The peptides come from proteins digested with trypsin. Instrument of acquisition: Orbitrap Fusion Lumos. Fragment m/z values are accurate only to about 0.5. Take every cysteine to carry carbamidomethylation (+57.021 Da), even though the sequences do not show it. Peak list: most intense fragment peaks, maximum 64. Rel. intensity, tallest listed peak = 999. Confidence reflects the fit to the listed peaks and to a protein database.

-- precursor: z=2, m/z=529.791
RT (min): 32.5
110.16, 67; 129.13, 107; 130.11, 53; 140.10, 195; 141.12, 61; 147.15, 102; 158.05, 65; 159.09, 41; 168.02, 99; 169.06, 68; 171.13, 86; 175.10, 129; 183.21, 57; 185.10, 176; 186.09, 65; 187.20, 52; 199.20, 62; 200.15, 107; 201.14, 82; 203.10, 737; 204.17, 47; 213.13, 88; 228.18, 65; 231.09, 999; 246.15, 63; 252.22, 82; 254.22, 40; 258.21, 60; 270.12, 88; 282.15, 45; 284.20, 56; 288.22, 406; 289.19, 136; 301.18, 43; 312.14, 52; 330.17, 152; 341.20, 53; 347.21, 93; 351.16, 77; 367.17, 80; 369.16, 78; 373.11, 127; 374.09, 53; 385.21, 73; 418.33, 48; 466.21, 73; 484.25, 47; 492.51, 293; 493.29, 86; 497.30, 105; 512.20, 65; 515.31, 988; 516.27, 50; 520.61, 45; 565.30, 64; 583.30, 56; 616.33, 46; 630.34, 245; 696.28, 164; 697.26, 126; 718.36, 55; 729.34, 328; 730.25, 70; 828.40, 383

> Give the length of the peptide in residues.
Peptide length = 10 residues.

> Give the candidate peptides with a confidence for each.
* TEVVDPATVK, secure, 99%

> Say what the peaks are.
[(129.13, "y1-H2O"), (147.15, "y1"), (203.10, "a2"), (213.13, "b2-H2O"), (228.18, "y2-H2O"), (231.09, "b2"), (246.15, "y2"), (258.21, "y5++"), (312.14, "b3-H2O"), (330.17, "b3"), (347.21, "y3"), (418.33, "y4"), (497.30, "y5-H2O"), (515.31, "y5"), (630.34, "y6"), (729.34, "y7"), (730.25, "y7 iso1"), (828.40, "y8")]

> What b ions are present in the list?
b2 and b3.

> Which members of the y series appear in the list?
y1, y2, y3, y4, y5, y6, y7 and y8.

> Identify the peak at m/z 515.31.
m/z 515.31 is due to y5, that is, the last 5 residues (PATVK), charge 1+.

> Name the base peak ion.
Ion b2 is the peak at m/z 231.09: the first 2 residues (TE), charge 1+.